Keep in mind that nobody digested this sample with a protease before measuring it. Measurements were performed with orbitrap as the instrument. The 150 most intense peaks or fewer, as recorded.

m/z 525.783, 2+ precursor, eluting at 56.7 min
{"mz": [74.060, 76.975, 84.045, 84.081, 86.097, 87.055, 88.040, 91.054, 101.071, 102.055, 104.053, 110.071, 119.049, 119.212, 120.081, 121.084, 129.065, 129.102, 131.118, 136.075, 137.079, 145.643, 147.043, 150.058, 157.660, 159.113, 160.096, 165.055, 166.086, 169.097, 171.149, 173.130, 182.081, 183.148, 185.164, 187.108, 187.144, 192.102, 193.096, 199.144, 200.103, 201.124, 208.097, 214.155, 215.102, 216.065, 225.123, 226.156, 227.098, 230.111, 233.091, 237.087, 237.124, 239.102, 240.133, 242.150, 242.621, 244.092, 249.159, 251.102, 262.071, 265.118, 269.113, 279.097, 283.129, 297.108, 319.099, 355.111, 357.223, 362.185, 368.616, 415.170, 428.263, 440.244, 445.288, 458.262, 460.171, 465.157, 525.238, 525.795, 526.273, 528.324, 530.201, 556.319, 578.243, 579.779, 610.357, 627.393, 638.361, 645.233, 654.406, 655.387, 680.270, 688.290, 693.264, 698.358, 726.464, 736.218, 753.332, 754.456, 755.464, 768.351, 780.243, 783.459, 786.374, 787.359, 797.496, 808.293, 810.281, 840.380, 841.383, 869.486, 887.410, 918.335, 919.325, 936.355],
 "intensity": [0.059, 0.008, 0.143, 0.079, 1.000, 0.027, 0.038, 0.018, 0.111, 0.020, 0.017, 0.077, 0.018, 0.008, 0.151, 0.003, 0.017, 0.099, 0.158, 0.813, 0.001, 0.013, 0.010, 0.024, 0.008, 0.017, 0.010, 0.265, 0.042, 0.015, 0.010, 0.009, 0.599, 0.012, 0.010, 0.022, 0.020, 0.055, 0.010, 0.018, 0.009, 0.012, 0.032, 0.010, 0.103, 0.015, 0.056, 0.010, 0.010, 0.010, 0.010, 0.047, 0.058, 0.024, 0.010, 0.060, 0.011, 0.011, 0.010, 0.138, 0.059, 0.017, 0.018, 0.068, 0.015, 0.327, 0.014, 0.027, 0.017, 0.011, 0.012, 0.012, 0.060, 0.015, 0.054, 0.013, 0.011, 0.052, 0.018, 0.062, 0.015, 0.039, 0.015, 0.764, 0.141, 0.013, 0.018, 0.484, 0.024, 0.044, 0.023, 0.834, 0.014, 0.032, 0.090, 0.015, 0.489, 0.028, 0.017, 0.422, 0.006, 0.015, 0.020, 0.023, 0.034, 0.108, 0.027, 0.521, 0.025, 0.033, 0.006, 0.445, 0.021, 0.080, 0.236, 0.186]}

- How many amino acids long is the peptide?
  Length: 9 residues.

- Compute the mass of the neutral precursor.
  1049.551 Da, i.e. (m/z − 1.00728) × 2.

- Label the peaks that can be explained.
  182.08: y1, 297.11: y2, 357.22: b3, 428.26: b4, 556.32: b5, 655.39: b6, 754.46: b7, 869.49: b8, 279.10: y2-H2O, 638.36: b6-NH3, 528.32: a5, 627.39: a6, 726.46: a7, 171.15: internal-VV-CO, 173.13: internal-IS-CO, 187.11: internal-VD-CO, 199.14: internal-VV, 200.10: internal-AQ, 201.12: internal-IS, 215.10: internal-VD, 84.05: immonium Q-NH3, 86.10: immonium L/I, 88.04: immonium D, 101.07: immonium Q, 136.08: immonium Y, 137.08: immonium Y iso1, 755.46: b7 iso1

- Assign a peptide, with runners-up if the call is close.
  RISAQVVDY
Certainty: secure

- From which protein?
  Tyrosine-protein phosphatase non-receptor type 23 (PTPN23, Q9H3S7), residues 205 to 213.

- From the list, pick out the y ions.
  y1 and y2.

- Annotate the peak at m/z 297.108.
  The ion y2 accounts for m/z 297.108: the last 2 residues (DY), charge 1+.

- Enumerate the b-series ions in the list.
  b3, b4, b5, b6, b7 and b8.